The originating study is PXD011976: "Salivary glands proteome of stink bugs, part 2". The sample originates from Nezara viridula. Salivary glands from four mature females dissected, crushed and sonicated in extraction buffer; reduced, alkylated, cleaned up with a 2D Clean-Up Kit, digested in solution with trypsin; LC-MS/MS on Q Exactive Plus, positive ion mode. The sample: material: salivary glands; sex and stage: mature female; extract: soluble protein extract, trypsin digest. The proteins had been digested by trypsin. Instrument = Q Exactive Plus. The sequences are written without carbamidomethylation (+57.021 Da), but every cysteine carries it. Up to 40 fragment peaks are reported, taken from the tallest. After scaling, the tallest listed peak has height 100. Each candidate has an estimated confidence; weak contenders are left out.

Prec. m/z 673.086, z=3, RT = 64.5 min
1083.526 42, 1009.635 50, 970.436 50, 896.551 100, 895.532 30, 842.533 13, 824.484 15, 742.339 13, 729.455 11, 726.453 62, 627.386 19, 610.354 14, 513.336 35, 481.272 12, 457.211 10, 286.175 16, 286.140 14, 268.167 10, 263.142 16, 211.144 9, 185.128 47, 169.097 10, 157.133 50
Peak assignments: 513.336 y5 | 627.386 y6 | 726.453 y7 | 896.551 y9 | 1009.635 y10 | 185.128 b2 | 286.175 b3 | 824.484 b8 | 895.532 b9 | 610.354 y6-NH3 | 268.167 b3-H2O | 157.133 a2 | 169.097 internal PA | 211.144 internal PL
Peptide: AITPLISQAILGIVNPAVVK (confidence 0.90)
Residues the ladder does not order: A1-I2, P4-Q8, G12-I13, P16-K20